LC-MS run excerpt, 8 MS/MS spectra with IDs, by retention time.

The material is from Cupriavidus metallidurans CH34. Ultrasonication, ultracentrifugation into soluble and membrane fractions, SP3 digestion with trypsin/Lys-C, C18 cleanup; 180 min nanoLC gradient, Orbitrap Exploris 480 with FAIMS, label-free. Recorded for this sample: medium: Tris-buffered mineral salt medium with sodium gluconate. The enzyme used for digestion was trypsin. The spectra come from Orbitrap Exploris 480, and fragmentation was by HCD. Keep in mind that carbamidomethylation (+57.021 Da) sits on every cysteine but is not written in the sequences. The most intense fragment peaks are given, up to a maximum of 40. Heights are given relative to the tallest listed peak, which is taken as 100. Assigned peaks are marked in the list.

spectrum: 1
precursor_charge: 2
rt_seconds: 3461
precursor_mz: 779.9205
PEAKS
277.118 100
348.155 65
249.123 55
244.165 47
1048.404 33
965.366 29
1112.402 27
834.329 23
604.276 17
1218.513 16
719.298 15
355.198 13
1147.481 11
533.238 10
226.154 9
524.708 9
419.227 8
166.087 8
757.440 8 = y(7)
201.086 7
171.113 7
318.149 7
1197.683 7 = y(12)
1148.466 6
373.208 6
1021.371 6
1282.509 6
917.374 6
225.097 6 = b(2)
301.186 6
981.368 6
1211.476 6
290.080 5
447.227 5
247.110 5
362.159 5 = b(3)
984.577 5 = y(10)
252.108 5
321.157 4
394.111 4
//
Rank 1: SHHNVGGLPETLGLK
Estimated probability: 90%
Other contenders: -
PTMs: none | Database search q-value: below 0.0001 | Protein's organism: Cupriavidus metallidurans
Probable second peptide in the scan: FEAVM[+15.9949]MDDACEPK (2+, m/z 779.81): y(2) 244.165, b(2) 277.118, b(3) 348.155, y(3) 373.208, b(4) 447.227, y(4) 533.238, y(5) 604.276, y(6) 719.298, y(7) 834.329, y(8) 965.366, y(9) 1112.402, y(10) 1211.476, y(11) 1282.509

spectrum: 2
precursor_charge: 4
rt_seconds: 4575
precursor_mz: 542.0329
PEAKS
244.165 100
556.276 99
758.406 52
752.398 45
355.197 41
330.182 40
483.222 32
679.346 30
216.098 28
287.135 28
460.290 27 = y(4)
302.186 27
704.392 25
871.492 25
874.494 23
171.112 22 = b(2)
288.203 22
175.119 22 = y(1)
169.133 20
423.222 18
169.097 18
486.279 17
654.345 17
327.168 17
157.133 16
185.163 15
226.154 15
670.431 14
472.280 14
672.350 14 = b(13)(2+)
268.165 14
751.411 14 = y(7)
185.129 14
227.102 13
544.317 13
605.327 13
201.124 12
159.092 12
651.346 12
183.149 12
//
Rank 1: LGDIGHAIQTHAEAAGYSVVR
Estimated probability: 90%
Other contenders: -
PTMs: none | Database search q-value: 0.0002 | Protein's organism: Cupriavidus metallidurans

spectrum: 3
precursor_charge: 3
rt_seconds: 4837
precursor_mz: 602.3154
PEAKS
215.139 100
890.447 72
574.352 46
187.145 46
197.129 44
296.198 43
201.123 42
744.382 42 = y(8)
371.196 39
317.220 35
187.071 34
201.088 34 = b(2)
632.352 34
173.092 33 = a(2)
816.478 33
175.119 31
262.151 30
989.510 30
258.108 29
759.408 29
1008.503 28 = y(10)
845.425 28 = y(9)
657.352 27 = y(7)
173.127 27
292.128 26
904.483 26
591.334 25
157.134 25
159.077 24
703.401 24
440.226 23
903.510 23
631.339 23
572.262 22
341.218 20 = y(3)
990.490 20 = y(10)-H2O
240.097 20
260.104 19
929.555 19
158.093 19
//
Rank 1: AEEAAVLIYTSGTTGPPK
Estimated probability: 90%
Other contenders: -
PTMs: none | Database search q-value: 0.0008 | Protein's organism: Cupriavidus metallidurans

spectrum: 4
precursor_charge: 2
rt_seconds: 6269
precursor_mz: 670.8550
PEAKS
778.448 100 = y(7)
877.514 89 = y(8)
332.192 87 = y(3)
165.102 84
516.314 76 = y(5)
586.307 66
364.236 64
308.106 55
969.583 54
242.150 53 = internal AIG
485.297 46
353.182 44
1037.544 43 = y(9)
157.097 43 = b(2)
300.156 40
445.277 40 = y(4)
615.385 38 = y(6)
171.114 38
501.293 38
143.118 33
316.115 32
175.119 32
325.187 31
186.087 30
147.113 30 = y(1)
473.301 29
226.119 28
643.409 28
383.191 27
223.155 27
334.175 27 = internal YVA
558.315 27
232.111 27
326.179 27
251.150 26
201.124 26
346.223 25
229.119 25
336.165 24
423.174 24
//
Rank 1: GVFCVYVAIGQK
Estimated probability: 99%
Other contenders: -
PTMs: only the fixed ones | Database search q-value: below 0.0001 | Protein's organism: Cupriavidus metallidurans

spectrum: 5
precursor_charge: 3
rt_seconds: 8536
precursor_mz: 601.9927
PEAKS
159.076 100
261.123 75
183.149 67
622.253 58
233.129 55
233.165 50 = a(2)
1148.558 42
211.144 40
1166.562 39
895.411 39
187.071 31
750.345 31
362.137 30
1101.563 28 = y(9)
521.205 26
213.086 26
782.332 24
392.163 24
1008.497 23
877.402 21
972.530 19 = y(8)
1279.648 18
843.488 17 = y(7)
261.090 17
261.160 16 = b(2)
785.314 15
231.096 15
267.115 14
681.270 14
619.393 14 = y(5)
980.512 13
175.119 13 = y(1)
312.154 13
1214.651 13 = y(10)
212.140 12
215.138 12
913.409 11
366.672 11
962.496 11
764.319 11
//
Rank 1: FLESLLEESHLAFLR
Estimated probability: 99%
Other contenders: -
PTMs: none | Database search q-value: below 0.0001 | Protein's organism: Cupriavidus metallidurans

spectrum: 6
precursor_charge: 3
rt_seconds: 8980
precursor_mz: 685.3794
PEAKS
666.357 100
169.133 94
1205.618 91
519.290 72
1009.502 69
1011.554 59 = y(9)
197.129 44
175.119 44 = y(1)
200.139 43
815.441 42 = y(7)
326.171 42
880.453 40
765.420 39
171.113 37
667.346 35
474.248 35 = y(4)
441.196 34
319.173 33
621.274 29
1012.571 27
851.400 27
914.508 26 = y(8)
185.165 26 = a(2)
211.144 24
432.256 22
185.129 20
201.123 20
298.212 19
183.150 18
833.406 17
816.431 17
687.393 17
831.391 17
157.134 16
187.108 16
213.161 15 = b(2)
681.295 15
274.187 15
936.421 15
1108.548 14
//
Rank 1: LVPTM[+15.9949]GAFPLPVEVIPMAR
Estimated probability: 90%
Other contenders: -
PTMs: oxidation on M5 | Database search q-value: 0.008 | Protein's organism: Cupriavidus metallidurans

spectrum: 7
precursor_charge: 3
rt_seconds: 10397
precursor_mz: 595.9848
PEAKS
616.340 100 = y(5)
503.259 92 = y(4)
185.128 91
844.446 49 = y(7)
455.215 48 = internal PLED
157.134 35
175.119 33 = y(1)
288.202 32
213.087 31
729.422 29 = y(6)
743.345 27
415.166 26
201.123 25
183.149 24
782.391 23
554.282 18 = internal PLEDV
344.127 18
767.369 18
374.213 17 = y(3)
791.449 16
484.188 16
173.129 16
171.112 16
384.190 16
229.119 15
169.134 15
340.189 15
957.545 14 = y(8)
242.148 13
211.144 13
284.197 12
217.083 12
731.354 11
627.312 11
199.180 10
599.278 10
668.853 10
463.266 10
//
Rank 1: AGFPLEDVLDIIEQAR
Estimated probability: 90%
Other contenders: -
PTMs: none | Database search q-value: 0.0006 | Protein's organism: Cupriavidus metallidurans

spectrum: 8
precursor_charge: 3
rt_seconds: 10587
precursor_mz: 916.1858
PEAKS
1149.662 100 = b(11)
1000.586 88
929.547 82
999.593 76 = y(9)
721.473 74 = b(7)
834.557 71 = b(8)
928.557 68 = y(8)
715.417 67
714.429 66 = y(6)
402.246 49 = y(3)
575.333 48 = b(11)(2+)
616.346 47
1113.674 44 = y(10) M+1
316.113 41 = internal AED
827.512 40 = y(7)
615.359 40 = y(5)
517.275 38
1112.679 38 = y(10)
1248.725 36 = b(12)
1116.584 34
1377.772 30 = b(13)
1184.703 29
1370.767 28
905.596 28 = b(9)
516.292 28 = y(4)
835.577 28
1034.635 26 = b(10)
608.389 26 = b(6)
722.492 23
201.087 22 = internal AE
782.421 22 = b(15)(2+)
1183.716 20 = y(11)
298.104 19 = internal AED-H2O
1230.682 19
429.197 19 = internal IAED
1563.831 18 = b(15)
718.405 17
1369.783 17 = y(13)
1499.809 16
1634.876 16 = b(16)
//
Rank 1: AGRPLLIIAEDVEGEALATLVVNNIR
Estimated probability: 99%
Other contenders: -
PTMs: none | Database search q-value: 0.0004 | Protein's organism: Cupriavidus metallidurans